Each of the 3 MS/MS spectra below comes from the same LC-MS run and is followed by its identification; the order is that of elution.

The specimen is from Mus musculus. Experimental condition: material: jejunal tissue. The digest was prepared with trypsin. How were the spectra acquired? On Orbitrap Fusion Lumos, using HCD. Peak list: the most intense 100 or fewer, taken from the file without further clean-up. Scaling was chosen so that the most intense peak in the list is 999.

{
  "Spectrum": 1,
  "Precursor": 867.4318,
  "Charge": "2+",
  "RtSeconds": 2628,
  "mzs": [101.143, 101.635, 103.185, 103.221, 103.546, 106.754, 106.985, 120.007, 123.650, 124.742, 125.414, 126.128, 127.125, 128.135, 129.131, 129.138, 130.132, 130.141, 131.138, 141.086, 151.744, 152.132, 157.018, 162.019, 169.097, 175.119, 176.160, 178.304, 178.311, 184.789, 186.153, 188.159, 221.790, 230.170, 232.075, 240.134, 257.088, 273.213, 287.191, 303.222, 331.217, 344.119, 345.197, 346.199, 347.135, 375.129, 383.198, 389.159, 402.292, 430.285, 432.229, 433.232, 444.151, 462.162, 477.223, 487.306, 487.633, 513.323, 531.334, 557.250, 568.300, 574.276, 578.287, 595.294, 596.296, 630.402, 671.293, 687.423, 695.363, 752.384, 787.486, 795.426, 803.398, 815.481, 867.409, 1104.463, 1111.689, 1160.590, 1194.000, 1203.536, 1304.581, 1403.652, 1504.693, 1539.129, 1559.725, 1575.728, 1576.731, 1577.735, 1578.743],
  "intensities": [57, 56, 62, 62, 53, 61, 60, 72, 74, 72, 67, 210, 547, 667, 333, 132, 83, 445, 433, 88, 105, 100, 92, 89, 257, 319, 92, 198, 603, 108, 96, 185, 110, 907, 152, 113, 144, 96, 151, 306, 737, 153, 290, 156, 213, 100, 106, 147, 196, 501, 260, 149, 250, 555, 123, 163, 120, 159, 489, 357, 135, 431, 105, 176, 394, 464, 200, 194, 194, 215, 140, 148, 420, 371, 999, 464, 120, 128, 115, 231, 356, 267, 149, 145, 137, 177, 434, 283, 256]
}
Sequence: [TMT6plex]-TVTVGQAC[Carbamidomethyl]NPAAC[Carbamidomethyl]R (confident, 99%)
Modifications: a TMT 6/10/11-plex tag on the N-terminus, carbamidomethylation on C8 and carbamidomethylation on C13; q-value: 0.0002; Cleavage: one end was not made by the enzyme; Order not fixed by the main ion series: A7-N9, A11-C13
Fragment ions: 126.128: tag reporter, 127.125: tag reporter, 128.135: tag reporter, 129.131: tag reporter, 129.138: tag reporter, 130.132: tag reporter, 130.141: tag reporter, 131.138: tag reporter, 169.097: int. PA, 175.119: y1, 230.170: intact tag, 232.075: int. AC[Carbamidomethyl], 240.134: int. PAA, 303.222: a1, 331.217: b1, 389.159: y3-17, 402.292: a2, 430.285: b2, 477.223: y4, 513.323: b3-18, 531.334: b3, 557.250: y5-17, 574.276: y5, 630.402: b4, 671.293: y6-17, 687.423: b5, 787.486: a6, 815.481: b6, 1104.463: y10, 1160.590: b9, 1203.536: y11, 1304.581: y12, 1403.652: y13

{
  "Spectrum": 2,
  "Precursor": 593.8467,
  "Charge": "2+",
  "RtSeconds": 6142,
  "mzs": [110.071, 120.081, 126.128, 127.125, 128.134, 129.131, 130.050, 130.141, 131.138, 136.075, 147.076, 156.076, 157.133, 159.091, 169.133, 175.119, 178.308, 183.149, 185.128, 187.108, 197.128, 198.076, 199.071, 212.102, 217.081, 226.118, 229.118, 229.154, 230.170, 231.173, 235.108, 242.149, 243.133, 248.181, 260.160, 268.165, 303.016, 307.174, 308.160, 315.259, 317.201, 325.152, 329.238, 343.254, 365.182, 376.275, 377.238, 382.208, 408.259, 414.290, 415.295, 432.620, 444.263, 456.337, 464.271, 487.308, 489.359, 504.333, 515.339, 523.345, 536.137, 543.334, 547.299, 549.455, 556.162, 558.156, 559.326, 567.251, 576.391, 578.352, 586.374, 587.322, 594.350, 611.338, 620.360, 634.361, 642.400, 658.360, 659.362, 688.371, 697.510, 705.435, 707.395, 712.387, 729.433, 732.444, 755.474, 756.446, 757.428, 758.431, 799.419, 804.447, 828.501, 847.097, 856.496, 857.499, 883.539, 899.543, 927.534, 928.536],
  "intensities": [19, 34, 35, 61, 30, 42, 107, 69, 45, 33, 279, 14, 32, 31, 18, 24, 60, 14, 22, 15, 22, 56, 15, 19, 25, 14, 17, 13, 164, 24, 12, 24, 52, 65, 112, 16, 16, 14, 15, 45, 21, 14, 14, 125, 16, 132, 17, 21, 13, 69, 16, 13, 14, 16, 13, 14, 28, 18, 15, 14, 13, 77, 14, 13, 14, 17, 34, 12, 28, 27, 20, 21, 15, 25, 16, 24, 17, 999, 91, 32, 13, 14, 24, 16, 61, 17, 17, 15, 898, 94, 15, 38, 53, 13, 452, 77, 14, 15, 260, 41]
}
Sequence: [TMT6plex]-IAEDVVALQ (confident, 99%)
Modifications: a TMT 6/10/11-plex tag on the N-terminus; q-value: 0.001; Cleavage: one end was not made by the enzyme; Order not fixed by the main ion series: none
Fragment ions: 126.128: tag reporter, 127.125: tag reporter, 128.134: tag reporter, 129.131: tag reporter, 130.141: tag reporter, 131.138: tag reporter, 147.076: y1, 157.133: int. AL-28, 185.128: int. AL, 230.170: intact tag, 231.173: intact tag iso1, 242.149: y2-18, 243.133: y2-17, 260.160: y2, 315.259: a1, 343.254: b1, 414.290: b2, 415.295: b2 iso1, 515.339: a3, 543.334: b3, 658.360: b4, 659.362: b4 iso1, 729.433: a5, 757.428: b5, 758.431: b5 iso1, 828.501: a6, 856.496: b6, 857.499: b6 iso1, 899.543: a7, 927.534: b7, 928.536: b7 iso1

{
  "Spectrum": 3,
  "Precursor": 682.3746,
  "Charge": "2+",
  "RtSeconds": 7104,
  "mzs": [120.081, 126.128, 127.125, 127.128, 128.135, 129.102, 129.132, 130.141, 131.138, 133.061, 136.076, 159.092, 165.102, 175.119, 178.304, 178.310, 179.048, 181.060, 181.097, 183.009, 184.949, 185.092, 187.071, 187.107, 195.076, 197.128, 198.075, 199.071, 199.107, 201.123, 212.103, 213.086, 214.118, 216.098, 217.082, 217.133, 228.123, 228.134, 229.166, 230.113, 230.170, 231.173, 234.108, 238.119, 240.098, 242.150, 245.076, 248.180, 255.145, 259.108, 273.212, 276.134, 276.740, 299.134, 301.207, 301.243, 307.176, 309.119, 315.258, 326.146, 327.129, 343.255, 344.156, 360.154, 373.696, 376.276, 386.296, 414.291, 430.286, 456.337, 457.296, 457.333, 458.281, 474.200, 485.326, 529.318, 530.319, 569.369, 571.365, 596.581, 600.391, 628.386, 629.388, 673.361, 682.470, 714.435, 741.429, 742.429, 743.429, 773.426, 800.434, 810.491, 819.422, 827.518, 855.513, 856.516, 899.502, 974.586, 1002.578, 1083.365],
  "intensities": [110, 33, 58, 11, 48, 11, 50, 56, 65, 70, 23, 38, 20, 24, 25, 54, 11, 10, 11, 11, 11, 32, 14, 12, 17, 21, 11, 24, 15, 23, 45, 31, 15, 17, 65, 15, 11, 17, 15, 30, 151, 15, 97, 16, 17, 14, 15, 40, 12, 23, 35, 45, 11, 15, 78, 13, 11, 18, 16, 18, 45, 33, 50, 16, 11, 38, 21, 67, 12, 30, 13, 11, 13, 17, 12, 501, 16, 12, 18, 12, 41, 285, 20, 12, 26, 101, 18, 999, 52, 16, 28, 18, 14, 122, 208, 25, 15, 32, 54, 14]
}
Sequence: [TMT6plex]-ALDVNIFQTN (confident, 99%)
Modifications: a TMT 6/10/11-plex tag on the N-terminus; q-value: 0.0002; Cleavage: one end was not made by the enzyme; Order not fixed by the main ion series: none
Fragment ions: 120.081: imm F, 126.128: tag reporter, 127.125: tag reporter, 127.128: tag reporter, 128.135: tag reporter, 129.132: tag reporter, 130.141: tag reporter, 131.138: tag reporter, 133.061: y1, 212.103: int. QT-18, 214.118: int. VN, 216.098: y2-18, 217.082: y2-17, 228.134: int. NI, 230.113: int. QT, 230.170: intact tag, 231.173: intact tag iso1, 234.108: y2, 273.212: a1, 276.134: int. FQ, 301.207: b1, 344.156: y3-18, 386.296: a2, 414.291: b2, 529.318: b3, 530.319: b3 iso1, 600.391: a4, 628.386: b4, 629.388: b4 iso1, 714.435: a5, 742.429: b5, 743.429: b5 iso1, 827.518: a6, 855.513: b6, 856.516: b6 iso1, 974.586: a7, 1002.578: b7